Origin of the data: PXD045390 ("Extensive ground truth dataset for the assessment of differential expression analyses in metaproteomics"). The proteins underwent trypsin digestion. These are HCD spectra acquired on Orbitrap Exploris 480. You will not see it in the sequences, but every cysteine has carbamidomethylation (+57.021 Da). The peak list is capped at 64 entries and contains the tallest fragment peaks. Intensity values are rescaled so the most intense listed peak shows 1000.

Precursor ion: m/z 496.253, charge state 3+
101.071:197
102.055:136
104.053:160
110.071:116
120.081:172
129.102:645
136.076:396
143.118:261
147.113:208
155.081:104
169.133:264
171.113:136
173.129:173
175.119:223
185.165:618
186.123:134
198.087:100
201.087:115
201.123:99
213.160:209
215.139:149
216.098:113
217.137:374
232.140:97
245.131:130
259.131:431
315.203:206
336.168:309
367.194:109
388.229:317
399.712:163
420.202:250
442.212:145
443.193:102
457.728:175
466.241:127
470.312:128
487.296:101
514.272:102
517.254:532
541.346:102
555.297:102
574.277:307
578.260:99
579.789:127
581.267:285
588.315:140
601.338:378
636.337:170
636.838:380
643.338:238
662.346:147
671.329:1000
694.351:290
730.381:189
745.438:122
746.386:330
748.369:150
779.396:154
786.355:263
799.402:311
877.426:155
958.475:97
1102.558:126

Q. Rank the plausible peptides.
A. QSLMIKDPGPGGMR, probability 0.99

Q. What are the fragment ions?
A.
101.071,a1+
104.053,imm. M
175.119,y1+
198.087,b2-H2O+
216.098,b2+
259.131,y5++
336.168,y7++
399.712,b7-H2O++
420.202,y4+
442.212,b4-H2O+
443.193,b4-NH3+
457.728,y9++
514.272,y10++
517.254,y5+
555.297,b5-H2O+
574.277,y6+
579.789,y11++
636.337,y12++
671.329,y7+
786.355,y8+
799.402,b7-NH3+
Likely co-fragmented peptide: SGKQELLENVVNR [z=3] - y3+ 388.229, y4+ 487.296, y5+ 601.338, b6+ 643.338, y6+ 730.381